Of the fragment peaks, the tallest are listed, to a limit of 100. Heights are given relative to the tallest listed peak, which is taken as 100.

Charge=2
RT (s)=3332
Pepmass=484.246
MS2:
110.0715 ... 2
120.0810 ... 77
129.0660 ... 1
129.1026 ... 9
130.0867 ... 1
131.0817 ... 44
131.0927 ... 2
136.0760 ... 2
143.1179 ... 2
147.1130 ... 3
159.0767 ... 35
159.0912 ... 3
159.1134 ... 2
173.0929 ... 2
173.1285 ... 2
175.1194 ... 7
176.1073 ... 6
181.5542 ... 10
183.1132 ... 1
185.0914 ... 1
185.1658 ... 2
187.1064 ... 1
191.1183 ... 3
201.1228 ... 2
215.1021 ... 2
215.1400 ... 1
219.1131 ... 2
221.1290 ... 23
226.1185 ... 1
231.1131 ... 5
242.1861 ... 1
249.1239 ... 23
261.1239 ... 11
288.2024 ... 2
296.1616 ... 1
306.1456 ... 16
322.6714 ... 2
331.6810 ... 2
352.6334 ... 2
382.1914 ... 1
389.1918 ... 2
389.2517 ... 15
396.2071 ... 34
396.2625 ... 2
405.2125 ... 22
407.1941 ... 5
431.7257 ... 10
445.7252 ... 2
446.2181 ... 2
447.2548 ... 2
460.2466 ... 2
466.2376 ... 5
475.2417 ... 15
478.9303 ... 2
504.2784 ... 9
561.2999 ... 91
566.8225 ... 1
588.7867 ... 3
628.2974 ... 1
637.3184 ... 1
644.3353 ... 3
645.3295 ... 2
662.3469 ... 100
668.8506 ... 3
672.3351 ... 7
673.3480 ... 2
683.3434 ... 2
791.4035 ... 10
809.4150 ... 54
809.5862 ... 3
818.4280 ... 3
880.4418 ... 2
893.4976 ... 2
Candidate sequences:
  SAFTGDTLR | 99%
Modified residues: none | Formula: C41H66N12O15 | Theoretical neutral mass: 966.4771 Da | Intensity explained: 83% | Protein: E3 ubiquitin-protein ligase RNF213 (Rnf213, E9Q555) | Position in protein: 2198-2206 | Precursor neutral mass: 966.477 Da | Stretches of unproven order: S1-A2
Fragment annotation: imm. F at 120.0810; a2 at 131.0817; b2 at 159.0767; y1 at 175.1194; int AF-CO at 191.1183; int TL at 215.1400; int AF at 219.1131; int FT-CO at 221.1290; int FT-H2O at 231.1131; int FT at 249.1239; y2 at 288.2024; b3 at 306.1456; y6-H2O(2+) at 322.6714; y6(2+) at 331.6810; y3 at 389.2517; y7-H2O(2+) at 396.2071; y7(2+) at 405.2125; b4 at 407.1941; y8-H2O(2+) at 431.7257; precursor-H2O(2+) at 475.2417; y4 at 504.2784; y5 at 561.2999; y6-H2O at 644.3353; y6 at 662.3469; y7-H2O at 791.4035; y7 at 809.4150

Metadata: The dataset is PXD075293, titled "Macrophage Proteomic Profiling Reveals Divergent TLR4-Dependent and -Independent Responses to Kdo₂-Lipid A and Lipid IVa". The origin of the sample is Mus musculus. Cleavage enzyme: trypsin. The fragmentation method was HCD, and the measurements were made on LTQ Orbitrap Elite.